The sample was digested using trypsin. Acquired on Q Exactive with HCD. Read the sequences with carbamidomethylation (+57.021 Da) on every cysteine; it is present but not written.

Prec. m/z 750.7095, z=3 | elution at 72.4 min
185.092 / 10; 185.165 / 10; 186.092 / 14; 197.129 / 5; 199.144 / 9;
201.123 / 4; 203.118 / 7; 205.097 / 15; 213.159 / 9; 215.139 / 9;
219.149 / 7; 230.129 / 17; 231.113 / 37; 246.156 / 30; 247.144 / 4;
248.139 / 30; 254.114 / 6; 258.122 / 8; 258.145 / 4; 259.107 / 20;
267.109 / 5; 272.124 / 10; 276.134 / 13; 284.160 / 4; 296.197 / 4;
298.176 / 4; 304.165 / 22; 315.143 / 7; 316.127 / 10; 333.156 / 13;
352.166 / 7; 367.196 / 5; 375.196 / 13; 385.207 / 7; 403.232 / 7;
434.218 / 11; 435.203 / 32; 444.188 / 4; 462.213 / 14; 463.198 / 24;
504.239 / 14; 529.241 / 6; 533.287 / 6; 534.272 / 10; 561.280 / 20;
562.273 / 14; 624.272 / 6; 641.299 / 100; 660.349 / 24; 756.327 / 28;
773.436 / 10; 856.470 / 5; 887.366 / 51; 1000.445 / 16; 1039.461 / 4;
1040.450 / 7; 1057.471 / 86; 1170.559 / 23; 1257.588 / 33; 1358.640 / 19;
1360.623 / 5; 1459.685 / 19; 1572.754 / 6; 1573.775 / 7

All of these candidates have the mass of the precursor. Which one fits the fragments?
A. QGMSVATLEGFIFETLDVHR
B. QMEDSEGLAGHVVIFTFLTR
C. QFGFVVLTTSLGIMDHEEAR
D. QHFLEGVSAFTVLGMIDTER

Best fit: C

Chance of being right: 99%
Peak assignments: 185.17 [VL-CO internal], 197.13 [LT-H2O internal], 199.14 [VV internal], 201.12 [SL internal], 205.10 [FG internal], 213.16 [VL internal], 215.14 [LT internal], 219.15 [FV-CO internal], 246.16 [y2], 247.14 [FV internal], 248.14 [a2], 258.12 [b2-H2O], 258.15 [SLG internal], 259.11 [b2-NH3], 267.11 [HE internal], 276.13 [b2], 304.17 [GFV internal], 315.14 [b3-H2O], 316.13 [b3-NH3], 333.16 [b3], 352.17 [FGF internal], 375.20 [y3], 403.23 [GFVV internal], 444.19 [y7^2+], 462.21 [b4-H2O], 463.20 [b4-NH3], 504.24 [y4], 529.24 [y9^2+], 561.28 [b5-H2O], 624.27 [y5-NH3], 641.30 [y5], 660.35 [b6-H2O], 756.33 [y6], 773.44 [b7-H2O], 887.37 [y7], 1000.45 [y8], 1039.46 [y9-H2O], 1040.45 [y9-NH3], 1057.47 [y9], 1170.56 [y10], 1257.59 [y11], 1358.64 [y12], 1459.69 [y13], 1572.75 [y14]